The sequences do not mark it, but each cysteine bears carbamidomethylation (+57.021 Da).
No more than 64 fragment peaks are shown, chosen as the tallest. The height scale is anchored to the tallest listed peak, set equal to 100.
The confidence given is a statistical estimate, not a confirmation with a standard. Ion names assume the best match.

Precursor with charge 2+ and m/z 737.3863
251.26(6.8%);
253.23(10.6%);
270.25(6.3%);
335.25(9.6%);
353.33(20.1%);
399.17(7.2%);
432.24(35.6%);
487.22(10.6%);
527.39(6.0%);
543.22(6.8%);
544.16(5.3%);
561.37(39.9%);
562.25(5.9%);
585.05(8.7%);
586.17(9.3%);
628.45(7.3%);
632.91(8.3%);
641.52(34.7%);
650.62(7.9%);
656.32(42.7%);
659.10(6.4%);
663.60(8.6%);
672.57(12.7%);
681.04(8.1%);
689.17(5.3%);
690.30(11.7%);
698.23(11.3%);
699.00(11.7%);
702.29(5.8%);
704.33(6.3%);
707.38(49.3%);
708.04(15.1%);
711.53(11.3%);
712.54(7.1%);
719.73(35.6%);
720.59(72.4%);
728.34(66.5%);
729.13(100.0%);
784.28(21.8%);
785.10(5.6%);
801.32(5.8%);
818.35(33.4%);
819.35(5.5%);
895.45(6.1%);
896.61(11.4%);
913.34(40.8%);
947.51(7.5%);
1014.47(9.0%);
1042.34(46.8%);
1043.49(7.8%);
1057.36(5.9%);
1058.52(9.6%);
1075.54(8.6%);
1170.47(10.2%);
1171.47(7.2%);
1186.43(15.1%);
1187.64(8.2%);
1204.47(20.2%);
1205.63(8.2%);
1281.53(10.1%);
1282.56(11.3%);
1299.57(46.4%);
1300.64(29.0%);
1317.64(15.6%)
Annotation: y3 +KER at 432.24; y4 +E at 561.37; y5 +E at 690.30; y6 +K at 818.35; y7 +E at 947.51; y8 +Q at 1075.54; y9 +E at 1204.47; y10(2+) +R at 681.04; b2 +LR at 270.25; b3 +E at 399.17; b4 +Q at 527.39; b5 +E at 656.32; b6 +K at 784.28; b7 +E at 913.34; b8 +E at 1042.34; b9 +K at 1170.47; b10 +E at 1299.57; y4-18 at 543.22; y6-17 at 801.32; y8-18 at 1057.36; y8-17 at 1058.52; y9-18 at 1186.43; b2-17 at 253.23; b7-18 at 895.45; b10-18 at 1281.53; b10-17 at 1282.56; a8 at 1014.47; p-18(2+) at 728.34; p-17(2+) at 729.13; y4+i at 562.25; b6+i at 785.10; y6+i at 819.35; b8+i at 1043.49; b9+i at 1171.47; y9+i at 1205.63; b10+i at 1300.64
Candidate sequences:
* LREQEKEEKER (confidence 99%)
PTMs: none | Elemental formula: C60H104N20O23 | Precursor error: -0.2 ppm | Intensity explained: 63% | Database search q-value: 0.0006 | Stretches of unproven order: none

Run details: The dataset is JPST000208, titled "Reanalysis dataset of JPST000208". The material is from Homo sapiens. Sample conditions: material: cultured cells; health: colorectal cancer; mixed cell lines: SW480 (non-metastatic) and SW620 (metastatic). Cleavage enzyme: trypsin. Analysis was carried out on LTQ Orbitrap Velos. The fragment scans are low resolution (about ±0.5 m/z).